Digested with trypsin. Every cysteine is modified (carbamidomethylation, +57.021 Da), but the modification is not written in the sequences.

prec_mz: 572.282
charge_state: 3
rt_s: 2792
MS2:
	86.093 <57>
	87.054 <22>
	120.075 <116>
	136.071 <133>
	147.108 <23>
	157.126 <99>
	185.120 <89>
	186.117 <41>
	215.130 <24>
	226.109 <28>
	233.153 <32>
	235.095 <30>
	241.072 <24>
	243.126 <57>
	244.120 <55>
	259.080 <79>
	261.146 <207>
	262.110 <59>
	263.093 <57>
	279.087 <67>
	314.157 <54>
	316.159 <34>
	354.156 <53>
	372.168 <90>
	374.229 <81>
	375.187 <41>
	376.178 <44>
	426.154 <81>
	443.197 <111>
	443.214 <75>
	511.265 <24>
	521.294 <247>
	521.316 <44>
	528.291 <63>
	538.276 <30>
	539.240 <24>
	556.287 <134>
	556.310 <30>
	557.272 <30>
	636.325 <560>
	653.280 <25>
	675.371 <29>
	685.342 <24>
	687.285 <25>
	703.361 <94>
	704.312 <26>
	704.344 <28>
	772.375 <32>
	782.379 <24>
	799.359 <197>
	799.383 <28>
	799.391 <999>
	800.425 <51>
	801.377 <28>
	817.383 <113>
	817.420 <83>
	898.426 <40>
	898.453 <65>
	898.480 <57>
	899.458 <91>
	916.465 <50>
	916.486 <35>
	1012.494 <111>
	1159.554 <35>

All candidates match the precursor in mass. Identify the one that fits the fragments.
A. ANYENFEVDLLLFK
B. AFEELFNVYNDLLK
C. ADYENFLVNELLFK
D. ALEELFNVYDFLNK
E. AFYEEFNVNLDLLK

The peptide is ALEELFNVYDFLNK (D).

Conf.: secure
Ion assignments:
* 86.093 = L/I immonium
* 87.054 = N immonium
* 443.214 = b4
* 521.316 = y4
* 538.276 = b5-H2O
* 556.287 = b5
* 636.325 = y5
* 675.371 = a6
* 703.361 = b6
* 782.379 = y6-NH3
* 799.391 = y6
* 817.420 = b7
* 898.480 = y7
* 899.458 = b8-NH3
* 916.486 = b8
* 1012.494 = y8